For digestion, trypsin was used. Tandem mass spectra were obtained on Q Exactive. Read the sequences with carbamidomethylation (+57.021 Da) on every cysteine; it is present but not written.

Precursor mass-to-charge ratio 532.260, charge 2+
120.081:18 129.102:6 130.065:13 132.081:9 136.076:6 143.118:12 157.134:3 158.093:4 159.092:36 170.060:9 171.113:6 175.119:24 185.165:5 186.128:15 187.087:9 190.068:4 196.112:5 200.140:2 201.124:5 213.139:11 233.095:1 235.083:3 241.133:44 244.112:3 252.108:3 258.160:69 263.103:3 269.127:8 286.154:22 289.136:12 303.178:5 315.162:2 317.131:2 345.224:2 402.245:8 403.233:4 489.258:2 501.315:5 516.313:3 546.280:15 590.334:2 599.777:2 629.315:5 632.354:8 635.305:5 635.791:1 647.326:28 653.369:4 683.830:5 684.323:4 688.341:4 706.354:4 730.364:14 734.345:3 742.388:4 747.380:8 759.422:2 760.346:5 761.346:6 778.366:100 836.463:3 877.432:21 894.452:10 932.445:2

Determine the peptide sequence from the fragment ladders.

Precursor m/z 532.260 at 2+ works out to 1062.505 Da neutral mass.

y series, read from the C-terminus, beginning at water plus a proton (19.018):
y1 175.119: +156.101 = R
y2 303.178: +128.059 = Q
y3 489.258: +186.080 = W
y4 546.280: +57.022 = G
y5 647.326: +101.046 = T
y6 778.366: +131.040 = M
y7 877.432: +99.066 = V
From the final y ion to the whole peptide (MH+): 186.08 = W

b series (read from the N-terminus; start 1.007, a proton):
b2 286.154: +285.147 = maybe E + R, or V + W; order not shown
b(n) 761.346: +475.192 = a stretch of undetermined residues
Step from the final b ion to the whole peptide (MH+ - H2O): 284.16 = maybe Q + R; order not shown

The spectrum matches WVMTGWQR, whose calculated mass is 1062.507 Da.

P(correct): 0.99
Assignments: y1 = 175.119 | y2 = 303.178 | y3 = 489.258 | y4 = 546.280 | y5 = 647.326 | y6 = 778.366 | y7 = 877.432 | b2 = 286.154 | b6 = 761.346 | y1-17 = 158.093 | y5-18 = 629.315 | y5-18(2+) = 315.162 | y6-18 = 760.346 | a2 = 258.160 | internal MT = 233.095 | internal GW = 244.112 | W immonium = 159.092
Likely interfering peptide: AVFDMVVAGR [z=2] - b2 = 171.113 | y4 = 402.245 | y5 = 501.315 | y6 = 632.354 | y7 = 747.380 | y8 = 894.452